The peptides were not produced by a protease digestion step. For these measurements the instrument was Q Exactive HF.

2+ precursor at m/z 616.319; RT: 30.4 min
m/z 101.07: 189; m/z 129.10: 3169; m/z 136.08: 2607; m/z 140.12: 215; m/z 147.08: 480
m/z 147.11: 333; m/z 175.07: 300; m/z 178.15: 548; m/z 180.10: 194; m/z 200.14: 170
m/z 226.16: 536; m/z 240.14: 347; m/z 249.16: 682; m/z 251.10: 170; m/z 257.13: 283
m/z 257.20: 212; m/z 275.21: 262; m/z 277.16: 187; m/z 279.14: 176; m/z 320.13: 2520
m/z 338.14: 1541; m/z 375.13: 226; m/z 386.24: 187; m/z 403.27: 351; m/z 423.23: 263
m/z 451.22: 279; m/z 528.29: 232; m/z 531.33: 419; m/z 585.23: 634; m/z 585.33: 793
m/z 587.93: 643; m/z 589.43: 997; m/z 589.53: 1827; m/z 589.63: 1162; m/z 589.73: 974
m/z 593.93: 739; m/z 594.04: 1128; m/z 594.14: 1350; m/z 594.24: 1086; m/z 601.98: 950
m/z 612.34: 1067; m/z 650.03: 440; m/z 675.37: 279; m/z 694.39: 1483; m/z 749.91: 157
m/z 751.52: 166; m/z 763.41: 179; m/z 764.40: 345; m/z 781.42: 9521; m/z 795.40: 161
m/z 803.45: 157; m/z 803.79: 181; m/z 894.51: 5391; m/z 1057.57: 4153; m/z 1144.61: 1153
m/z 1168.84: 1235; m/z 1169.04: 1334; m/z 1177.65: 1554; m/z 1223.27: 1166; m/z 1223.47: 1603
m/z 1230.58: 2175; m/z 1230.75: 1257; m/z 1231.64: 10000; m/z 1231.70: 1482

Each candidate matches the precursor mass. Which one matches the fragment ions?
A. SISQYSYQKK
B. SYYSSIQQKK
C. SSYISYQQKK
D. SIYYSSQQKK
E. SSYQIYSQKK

C = SSYISYQQKK. Ion matches (b and y): 4 for A, 6 for B, 12 for C, 5 for D and 8 for E.

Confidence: confident
Peak annotations: y1+ 147.11, y2+ 275.21, y3+ 403.27, y4+ 531.33, y5+ 694.39, y6+ 781.42, y7+ 894.51, y8+ 1057.57, y9+ 1144.61, b2+ 175.07, b3+ 338.14, b4+ 451.22, y1-H2O+ 129.10, y2-H2O+ 257.20, y3-NH3+ 386.24, y6-H2O+ 763.41, y6-NH3+ 764.40, b3-H2O+ 320.13, a2+ 147.08, a4+ 423.23, precursor+ 1231.64, int(YI-CO) 249.16, int(SY) 251.10, int(QQ) 257.13, int(YI) 277.16, imm Q 101.07, imm Y 136.08